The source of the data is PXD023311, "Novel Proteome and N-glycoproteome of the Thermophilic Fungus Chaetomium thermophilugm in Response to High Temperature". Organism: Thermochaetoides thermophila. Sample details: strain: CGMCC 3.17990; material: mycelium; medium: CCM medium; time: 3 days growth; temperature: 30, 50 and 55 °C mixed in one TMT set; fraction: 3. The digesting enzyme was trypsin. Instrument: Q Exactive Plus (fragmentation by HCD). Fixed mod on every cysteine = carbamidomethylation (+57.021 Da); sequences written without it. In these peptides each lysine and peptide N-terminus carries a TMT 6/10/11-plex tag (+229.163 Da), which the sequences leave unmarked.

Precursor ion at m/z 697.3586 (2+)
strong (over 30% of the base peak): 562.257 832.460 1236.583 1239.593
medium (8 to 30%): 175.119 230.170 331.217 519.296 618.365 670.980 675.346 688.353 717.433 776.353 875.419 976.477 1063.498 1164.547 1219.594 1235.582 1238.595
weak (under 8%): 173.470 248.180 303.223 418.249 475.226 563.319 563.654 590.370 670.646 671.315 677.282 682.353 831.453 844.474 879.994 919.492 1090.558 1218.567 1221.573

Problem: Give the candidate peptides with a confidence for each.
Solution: TSTVVDSGNER
Certainty: 99%

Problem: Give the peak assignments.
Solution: 175.119 y_1; 475.226 y_4; 562.257 y_5; 677.282 y_6; 776.353 y_7; 875.419 y_8; 1063.498 y_10; 331.217 b_1; 418.249 b_2; 519.296 b_3; 618.365 b_4; 717.433 b_5; 832.460 b_6; 919.492 b_7; 1090.558 b_9; 1219.594 b_10; 303.223 a_1; 590.370 a_4; 688.353 precursor-H2O++; 230.170 tag ion